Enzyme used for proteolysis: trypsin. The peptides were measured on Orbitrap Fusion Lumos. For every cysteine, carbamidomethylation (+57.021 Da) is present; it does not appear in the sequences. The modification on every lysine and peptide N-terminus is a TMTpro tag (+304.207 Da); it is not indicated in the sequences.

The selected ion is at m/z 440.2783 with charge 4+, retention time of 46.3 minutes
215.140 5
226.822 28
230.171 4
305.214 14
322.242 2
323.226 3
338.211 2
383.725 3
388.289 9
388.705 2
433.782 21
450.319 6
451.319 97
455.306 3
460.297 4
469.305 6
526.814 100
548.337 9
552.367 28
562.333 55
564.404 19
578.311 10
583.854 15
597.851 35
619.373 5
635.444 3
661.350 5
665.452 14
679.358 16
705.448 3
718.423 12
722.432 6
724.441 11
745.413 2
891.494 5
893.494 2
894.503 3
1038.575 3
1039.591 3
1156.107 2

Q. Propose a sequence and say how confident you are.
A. EKADAAIK
Estimated confidence: confident

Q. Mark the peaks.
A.
451.319  y1
564.404  y2
635.444  y3
433.782  b2^2+
469.305  b3^2+
526.814  b4^2+
562.333  b5^2+
597.851  b6^2+
460.297  b3-18^2+
619.373  int KAD
305.214  tag ion

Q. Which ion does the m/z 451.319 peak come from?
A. For m/z 451.319, the assignment is y1: the last residue (K), charge 1+.

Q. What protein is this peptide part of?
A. Uncharacterized protein (Bd2456, Q6MKE2), residues 212 to 219.

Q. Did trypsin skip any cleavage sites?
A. Yes, 1: after K2.

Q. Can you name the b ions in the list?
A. b2, b3, b4, b5 and b6.